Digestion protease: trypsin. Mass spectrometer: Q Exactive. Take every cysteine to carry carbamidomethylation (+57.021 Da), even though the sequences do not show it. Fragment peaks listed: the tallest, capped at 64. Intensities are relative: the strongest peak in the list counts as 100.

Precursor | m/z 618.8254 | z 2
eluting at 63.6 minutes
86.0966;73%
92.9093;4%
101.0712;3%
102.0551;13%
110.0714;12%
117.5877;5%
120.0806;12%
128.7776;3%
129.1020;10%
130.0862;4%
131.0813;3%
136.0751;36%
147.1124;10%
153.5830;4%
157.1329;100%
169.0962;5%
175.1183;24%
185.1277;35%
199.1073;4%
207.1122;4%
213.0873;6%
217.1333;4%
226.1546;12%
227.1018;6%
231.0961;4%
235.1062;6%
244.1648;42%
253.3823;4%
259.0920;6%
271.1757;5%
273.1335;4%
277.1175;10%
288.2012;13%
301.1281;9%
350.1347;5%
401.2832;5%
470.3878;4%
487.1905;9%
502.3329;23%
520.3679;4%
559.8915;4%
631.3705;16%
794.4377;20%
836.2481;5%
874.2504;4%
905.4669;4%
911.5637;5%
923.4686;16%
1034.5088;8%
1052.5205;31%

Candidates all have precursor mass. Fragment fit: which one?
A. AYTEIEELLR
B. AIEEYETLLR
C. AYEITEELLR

Final answer: B, AIEEYETLLR. Tally of matched b and y ions: 4 for A, 8 for B and 4 for C.

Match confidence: 99%
Peak identities:
imm L/I	86.0966
imm E	102.0551
imm Y	136.0751
a2	157.1329
y1	175.1183
b2	185.1277
internal ET-18	213.0873
internal ET	231.0961
internal EE	259.0920
y2-17	271.1757
y2	288.2012
y3	401.2832
y4	502.3329
y5	631.3705
y6	794.4377
y7-18	905.4669
y8-18	1034.5088
y8	1052.5205